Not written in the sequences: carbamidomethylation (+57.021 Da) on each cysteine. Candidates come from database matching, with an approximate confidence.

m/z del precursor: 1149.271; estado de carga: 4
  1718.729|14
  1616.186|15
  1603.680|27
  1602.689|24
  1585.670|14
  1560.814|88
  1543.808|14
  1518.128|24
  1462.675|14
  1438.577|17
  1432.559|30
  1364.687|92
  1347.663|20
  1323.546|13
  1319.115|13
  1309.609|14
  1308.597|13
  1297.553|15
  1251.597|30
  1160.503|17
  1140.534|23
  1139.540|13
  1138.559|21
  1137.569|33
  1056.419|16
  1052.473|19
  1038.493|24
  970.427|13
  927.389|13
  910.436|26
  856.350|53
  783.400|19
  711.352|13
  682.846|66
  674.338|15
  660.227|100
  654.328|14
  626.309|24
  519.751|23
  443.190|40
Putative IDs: no peptide assigned

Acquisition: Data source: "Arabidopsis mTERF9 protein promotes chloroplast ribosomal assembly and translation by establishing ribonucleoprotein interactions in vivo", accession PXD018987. The sample originates from Arabidopsis thaliana. What were the spectra measured on? Q Exactive.